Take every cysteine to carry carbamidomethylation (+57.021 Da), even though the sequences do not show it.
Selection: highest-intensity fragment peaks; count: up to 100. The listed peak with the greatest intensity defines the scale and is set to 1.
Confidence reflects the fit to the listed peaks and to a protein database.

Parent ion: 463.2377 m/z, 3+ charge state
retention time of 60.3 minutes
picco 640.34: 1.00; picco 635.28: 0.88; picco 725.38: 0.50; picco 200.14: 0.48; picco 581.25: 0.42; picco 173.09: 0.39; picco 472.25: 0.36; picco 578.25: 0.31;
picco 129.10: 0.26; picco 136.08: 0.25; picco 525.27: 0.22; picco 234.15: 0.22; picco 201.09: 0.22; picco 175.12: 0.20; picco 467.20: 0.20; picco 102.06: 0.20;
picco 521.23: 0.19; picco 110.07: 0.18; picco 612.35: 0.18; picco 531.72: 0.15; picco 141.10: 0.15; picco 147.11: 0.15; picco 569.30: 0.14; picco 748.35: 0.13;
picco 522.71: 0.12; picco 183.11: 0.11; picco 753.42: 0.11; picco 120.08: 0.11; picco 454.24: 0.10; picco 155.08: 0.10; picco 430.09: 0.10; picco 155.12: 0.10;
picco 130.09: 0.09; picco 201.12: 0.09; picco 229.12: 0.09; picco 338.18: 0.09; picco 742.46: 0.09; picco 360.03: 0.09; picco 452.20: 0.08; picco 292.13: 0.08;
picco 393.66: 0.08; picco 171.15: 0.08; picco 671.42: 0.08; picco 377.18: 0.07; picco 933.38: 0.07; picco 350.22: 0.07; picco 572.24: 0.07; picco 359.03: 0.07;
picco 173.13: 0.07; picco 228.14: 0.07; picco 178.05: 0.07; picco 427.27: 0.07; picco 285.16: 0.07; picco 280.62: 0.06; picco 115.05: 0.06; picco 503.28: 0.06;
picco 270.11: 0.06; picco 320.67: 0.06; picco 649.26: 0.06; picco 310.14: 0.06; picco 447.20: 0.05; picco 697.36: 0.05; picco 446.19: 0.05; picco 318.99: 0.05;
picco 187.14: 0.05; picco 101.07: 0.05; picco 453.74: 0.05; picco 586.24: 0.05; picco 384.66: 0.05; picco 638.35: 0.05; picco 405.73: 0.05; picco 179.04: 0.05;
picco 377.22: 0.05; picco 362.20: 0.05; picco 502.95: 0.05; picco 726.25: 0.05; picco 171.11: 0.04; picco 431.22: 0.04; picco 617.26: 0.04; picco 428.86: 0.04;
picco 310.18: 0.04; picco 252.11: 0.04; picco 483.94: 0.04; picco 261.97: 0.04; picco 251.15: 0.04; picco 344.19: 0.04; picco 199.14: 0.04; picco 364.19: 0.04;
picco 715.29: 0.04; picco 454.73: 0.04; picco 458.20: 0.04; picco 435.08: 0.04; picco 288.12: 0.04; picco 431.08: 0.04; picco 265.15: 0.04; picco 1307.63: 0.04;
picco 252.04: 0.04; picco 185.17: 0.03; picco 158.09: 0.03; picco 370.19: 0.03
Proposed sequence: SRLDPALGGGSSDR 0.99
Mods: none
Calculated monoisotopic mass: 1386.6852 Da
Bond coverage: 8 of 13
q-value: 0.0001
Protein: Eukaryotic translation initiation factor 4B (TIF3, P34167)
Order taken from the database: S1-D4, G10-S11, S12-D13
Annotation: 158.09 y1-NH3; 175.12 y1; 228.14 int. LGG; 252.11 y5-H2O(2+); 280.62 y6-H2O(2+); 285.16 b5(2+); 320.67 b6(2+); 377.18 y3; 377.22 b7(2+); 405.73 b8(2+); 453.74 b10-H2O(2+); 454.24 b4-H2O; 472.25 b4; 521.23 y5; 569.30 b5; 578.25 y6; 612.35 a6; 617.26 y7-H2O; 635.28 y7; 640.34 b6; 748.35 y8; 753.42 b7

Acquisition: The sample material stems from Saccharomyces cerevisiae. Protein cleavage by trypsin. MS instrument: Q Exactive | fragmentation: HCD.